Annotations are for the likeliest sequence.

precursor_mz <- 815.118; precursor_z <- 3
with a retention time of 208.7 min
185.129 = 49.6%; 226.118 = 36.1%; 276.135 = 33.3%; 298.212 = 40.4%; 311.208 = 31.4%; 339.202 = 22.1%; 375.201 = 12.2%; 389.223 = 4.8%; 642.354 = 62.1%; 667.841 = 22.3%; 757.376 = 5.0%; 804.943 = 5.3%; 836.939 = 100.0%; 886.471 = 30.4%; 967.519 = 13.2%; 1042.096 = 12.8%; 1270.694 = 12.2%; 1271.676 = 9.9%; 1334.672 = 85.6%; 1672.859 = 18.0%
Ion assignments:
* 836.939 = y15(2+)
* 1334.672 = y11
* 185.129 = b2
* 298.212 = b3
* 226.118 = internal QP
* 276.135 = internal FQ
* 886.471 = y16(2+)
* 667.841 = y11(2+)
* 339.202 = internal PAGL
* 1672.859 = y15
* 375.201 = internal FQV
* 804.943 = y15-CH4SO(2+)
Peptide candidates:
1. ALLFQVVPAGLPYDVVNQPM[Oxidation]KK [60%]
2. anything else [40%]
Precursor neutral mass: 2442.332 Da

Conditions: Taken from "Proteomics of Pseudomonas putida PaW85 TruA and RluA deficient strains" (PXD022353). The sample was prepared from Pseudomonas putida KT2440. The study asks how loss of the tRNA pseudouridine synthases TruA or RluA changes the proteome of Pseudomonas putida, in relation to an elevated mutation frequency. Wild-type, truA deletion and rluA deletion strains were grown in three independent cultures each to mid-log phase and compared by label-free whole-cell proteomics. The sample: strain: PaW85 (KT2440 isogenic); material: whole cells; genotype: truA deletion; medium: M9 glucose + casamino acids; time: mid-log phase. Digestion of the proteins employed trypsin. The mass spectrometer was LTQ Orbitrap XL.